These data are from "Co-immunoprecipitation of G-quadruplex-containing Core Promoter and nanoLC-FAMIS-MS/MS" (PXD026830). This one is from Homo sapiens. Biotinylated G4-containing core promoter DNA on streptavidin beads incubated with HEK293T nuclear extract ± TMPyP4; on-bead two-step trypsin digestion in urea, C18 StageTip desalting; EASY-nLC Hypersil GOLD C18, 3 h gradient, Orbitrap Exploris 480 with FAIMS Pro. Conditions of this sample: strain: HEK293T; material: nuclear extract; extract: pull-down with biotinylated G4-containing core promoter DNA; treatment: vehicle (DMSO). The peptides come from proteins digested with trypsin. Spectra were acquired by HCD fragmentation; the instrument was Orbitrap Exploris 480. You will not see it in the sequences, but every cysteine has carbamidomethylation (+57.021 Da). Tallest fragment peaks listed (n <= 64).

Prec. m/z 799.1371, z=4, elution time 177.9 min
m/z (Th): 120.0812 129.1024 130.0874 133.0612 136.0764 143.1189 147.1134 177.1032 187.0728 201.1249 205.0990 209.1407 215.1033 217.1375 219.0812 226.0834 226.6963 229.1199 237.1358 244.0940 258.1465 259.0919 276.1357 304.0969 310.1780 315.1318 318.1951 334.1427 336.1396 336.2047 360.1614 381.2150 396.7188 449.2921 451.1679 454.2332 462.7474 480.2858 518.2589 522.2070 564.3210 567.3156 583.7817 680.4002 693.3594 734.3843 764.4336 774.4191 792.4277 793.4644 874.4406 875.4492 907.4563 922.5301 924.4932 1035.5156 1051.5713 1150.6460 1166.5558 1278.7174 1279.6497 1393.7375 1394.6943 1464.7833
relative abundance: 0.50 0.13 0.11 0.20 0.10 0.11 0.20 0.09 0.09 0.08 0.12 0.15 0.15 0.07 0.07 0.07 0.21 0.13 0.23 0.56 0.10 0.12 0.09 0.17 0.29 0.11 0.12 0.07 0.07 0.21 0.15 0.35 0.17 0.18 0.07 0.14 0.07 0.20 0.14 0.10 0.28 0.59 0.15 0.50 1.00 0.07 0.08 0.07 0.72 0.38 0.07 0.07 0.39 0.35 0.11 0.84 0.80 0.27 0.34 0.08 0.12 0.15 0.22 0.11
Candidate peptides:
- HVVLDEVDQMLDMGFADQVEEILSVAYK (90%)
Elemental formula: C141H221N33O47S2; Precursor mass error: -5.2 ppm; Matched intensity: 86%; Backbone bonds with an ion: 20 of 27; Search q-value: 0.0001; Protein match: Nucleolar RNA helicase 2 (DDX21, Q9NR30); Location: 335-362; Taxon: Homo sapiens; Observed mass: 3192.519 Da; Residues whose order the peaks leave open: H1-V2, D12-A16, D17-Q18, E21-I22
Assigned peaks:
693.3594 → b6
1035.5156 → b9
1051.5713 → y9
792.4277 → b7
567.3156 → y5
244.0940 → internal-DQ
120.0812 → immonium F
680.4002 → y6
907.4563 → b8
381.2150 → y3
922.5301 → y8
1166.5558 → b10
310.1780 → y2
564.3210 → b5
1150.6460 → y10
237.1358 → b2
336.2047 → b3
147.1134 → y1
480.2858 → y4
449.2921 → b4
304.0969 → internal-DMG
396.7188 → b7++
583.7817 → b10++
1393.7375 → y12
215.1033 → internal-VD
209.1407 → a2
360.1614 → internal-MLD
454.2332 → b8++
518.2589 → b9++
229.1199 → internal-LD
129.1024 → y1-H2O
1279.6497 → b11
318.1951 → b3-H2O
259.0919 → internal-EE
205.0990 → internal-GF
315.1318 → internal-ADQ
130.0874 → y1-NH3
136.0764 → immonium Y
258.1465 → internal-SVA
276.1357 → internal-GFA
177.1032 → internal-GF-CO
187.0728 → internal-AD
764.4336 → a7
201.1249 → internal-LS
451.1679 → internal-DMGF
336.1396 → internal-MGF
334.1427 → internal-FAD
774.4191 → b7-H2O